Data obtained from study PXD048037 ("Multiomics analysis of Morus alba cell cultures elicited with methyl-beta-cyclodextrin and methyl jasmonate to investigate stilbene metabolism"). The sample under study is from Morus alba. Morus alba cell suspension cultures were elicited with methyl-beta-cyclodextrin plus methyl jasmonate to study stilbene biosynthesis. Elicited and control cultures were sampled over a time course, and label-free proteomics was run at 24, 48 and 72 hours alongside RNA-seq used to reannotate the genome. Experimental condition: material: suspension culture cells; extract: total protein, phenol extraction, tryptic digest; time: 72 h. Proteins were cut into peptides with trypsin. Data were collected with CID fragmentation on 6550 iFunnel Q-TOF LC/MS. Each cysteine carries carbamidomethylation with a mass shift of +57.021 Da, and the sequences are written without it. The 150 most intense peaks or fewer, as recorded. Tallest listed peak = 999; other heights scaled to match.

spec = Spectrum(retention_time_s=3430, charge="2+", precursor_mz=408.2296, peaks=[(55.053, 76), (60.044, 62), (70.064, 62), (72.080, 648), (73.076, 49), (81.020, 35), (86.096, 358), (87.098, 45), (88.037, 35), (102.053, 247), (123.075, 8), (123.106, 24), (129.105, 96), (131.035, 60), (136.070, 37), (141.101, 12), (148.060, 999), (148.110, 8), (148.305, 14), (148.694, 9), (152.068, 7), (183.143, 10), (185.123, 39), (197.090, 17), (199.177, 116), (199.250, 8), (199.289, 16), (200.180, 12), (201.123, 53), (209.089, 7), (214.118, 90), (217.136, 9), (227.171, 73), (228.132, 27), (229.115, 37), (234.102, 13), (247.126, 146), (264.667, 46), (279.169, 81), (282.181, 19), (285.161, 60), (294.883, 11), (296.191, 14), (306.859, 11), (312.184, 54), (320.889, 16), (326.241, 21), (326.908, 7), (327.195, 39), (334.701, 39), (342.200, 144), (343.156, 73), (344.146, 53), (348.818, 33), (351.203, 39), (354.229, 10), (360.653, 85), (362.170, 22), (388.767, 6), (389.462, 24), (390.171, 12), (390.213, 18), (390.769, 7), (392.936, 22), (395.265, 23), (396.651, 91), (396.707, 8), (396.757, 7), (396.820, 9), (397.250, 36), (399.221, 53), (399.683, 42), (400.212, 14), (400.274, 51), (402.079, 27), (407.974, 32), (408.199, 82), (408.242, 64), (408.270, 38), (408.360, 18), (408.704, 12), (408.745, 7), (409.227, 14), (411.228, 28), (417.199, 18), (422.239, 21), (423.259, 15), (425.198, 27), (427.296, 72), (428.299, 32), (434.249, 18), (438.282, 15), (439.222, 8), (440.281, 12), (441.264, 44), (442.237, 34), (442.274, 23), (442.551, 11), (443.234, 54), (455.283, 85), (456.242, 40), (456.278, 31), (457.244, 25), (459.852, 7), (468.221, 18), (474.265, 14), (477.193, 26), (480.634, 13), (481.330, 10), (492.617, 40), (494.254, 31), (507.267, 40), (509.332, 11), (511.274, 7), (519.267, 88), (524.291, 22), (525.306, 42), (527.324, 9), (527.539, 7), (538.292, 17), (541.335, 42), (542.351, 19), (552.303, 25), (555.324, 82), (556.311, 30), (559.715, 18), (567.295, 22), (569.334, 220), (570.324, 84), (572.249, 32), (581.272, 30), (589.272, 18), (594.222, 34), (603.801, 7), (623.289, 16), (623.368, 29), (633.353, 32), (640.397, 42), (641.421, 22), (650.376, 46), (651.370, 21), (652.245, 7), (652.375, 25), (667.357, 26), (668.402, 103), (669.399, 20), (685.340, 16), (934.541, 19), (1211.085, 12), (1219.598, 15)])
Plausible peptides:
  ILDINVE [0.95]
Chemical formula: C36H62N8O13
Backbone bonds with an ion: 5 of 6
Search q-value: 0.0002
What each peak is: immonium V 72.080, immonium L/I 86.096, immonium L/I M+1 87.098, immonium D 88.037, y1 148.060, a2 199.177, a2 M+1 200.180, int. NV 214.118, b2 227.171, int. IN 228.132, y2-H2O 229.115, y2 247.126, b3 342.200, y3-H2O 343.156, y3-NH3 344.146, precursor-H2O(2+) 399.221, b4 455.283, y4-H2O 456.242, y4-H2O M+1 457.244, b5-NH3 552.303, b5 569.334, y5-NH3 572.249, y5 589.272, a6 640.397, b6-H2O 650.376, b6-NH3 651.370, b6 668.402, b6 M+1 669.399, y6-NH3 685.340